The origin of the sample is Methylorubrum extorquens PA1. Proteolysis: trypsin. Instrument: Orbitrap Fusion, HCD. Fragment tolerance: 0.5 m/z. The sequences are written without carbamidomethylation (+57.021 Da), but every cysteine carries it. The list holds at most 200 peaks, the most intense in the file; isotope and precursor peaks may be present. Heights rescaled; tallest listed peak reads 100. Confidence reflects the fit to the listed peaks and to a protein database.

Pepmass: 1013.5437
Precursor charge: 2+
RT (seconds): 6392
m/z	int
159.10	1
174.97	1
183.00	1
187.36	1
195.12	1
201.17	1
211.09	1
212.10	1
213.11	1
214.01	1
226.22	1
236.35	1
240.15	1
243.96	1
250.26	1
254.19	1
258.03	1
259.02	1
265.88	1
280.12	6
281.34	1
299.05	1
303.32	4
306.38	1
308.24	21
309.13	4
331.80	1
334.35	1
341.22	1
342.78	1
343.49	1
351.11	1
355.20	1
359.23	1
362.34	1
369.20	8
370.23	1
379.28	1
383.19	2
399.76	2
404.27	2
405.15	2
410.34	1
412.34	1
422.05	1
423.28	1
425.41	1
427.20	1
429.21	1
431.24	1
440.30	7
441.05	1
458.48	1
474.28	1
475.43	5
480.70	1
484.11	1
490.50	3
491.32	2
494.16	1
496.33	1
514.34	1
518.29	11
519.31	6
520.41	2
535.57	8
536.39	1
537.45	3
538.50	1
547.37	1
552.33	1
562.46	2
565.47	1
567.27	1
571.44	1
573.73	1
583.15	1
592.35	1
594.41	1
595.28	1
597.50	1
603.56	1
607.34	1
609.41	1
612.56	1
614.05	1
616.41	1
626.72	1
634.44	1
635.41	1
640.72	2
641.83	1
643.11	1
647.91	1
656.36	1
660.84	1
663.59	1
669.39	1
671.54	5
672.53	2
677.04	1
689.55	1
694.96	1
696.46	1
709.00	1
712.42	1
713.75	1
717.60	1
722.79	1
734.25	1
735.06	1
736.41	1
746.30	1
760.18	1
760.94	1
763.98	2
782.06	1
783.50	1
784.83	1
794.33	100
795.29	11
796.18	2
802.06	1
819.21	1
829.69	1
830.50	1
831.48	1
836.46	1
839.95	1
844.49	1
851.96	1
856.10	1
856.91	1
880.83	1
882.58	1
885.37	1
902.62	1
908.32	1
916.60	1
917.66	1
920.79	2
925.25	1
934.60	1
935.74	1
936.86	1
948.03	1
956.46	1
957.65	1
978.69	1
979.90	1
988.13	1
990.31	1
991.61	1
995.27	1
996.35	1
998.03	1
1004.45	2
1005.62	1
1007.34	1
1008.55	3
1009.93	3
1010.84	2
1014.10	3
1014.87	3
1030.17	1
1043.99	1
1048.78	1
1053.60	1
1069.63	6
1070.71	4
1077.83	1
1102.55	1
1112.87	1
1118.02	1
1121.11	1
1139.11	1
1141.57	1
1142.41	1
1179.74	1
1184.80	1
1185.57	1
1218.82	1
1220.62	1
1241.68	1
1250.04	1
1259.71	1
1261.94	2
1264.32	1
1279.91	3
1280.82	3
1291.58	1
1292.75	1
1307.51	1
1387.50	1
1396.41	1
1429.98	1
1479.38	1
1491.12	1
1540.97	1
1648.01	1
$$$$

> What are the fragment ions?
303.32 y2 | 475.43 y4 | 671.54 y6 | 1069.63 y10 | 535.57 y10²⁺ | 1279.91 y12 | 794.33 y15²⁺ | 369.20 b4 | 440.30 b5 | 537.45 b6 | 370.23 b4 13C | 538.50 b6 13C | 672.53 y6 13C | 1070.71 y10 13C

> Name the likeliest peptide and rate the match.
[Gln->pyro-Glu]-QAADAPPLPLPGPFPVATQR (99%)